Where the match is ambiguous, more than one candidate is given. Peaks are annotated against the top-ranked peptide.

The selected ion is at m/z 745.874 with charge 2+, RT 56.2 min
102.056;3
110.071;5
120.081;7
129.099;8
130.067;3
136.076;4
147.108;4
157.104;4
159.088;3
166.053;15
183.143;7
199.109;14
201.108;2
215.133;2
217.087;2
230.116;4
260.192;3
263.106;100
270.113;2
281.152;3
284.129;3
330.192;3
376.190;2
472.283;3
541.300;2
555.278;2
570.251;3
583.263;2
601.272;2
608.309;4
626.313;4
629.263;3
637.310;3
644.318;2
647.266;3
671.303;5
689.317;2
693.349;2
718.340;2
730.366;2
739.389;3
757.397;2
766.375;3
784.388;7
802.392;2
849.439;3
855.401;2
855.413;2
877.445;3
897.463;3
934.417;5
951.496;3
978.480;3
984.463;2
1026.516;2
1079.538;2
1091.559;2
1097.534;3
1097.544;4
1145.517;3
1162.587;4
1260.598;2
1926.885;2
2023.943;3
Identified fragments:
ion	m/z
y2	263.11
y1	166.05
y2-CH4SO	199.11
b9-H2O	784.39
b8-H2O	671.30
b12-H2O	1097.54
b7-H2O	570.25
b10-H2O	897.46
E immonium	102.06
b11-H2O	1026.52
b8	689.32
y3	376.19
b9	802.39
Peptide candidates: {"GTEATGATILEAIPM[Oxidation]": "more likely than not, 75%", "GTEATGATILEAIP[Oxidation]M": "less likely, 10%"}
Observed mass: 1489.733 Da

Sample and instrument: Digestion protease: trypsin.